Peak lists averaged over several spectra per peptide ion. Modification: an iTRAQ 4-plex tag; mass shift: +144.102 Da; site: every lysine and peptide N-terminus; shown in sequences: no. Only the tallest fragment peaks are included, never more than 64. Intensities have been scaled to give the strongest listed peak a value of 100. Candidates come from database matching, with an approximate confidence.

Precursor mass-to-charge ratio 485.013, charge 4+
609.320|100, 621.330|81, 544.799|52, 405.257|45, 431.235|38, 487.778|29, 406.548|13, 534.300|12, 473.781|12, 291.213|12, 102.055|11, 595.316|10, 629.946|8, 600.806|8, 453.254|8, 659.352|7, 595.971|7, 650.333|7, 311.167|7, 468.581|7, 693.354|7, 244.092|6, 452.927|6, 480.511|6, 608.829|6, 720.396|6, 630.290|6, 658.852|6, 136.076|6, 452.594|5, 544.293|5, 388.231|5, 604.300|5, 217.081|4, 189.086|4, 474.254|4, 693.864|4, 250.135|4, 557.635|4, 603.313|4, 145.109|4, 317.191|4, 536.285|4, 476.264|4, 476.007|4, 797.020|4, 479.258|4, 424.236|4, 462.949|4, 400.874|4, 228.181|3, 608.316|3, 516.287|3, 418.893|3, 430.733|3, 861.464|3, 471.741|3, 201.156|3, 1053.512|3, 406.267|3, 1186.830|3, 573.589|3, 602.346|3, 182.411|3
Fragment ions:
291.213	y1
405.257	y2
534.300	y3
621.330	y4
311.167	y4²⁺
720.396	y5
317.191	b3²⁺
861.464	b5
431.235	b5²⁺
487.778	b6²⁺
544.799	b7²⁺
609.320	b8²⁺
658.852	b9²⁺
388.231	y2-NH3
516.287	y3-H2O
603.313	y4-H2O
604.300	y4-NH3
479.258	b6-NH3²⁺
536.285	b7-NH3²⁺
600.806	b8-NH3²⁺
650.333	b9-NH3²⁺
693.864	b10-NH3²⁺
480.511	p-H2O⁴⁺
189.086	int(TD-CO)
217.081	int(TD)
244.092	int(NE)
102.055	imm. E
145.109	cleaved tag
659.352	b9²⁺ iso1
Peptide candidates: {"KTDNNLNEVSENK": 0.99}
Modifications: only the fixed ones | Calculated monoisotopic mass: 1936.0227 Da | Bond coverage: 9 of 12

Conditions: Origin (species): Plasmodium falciparum. The data were collected using HCD fragmentation.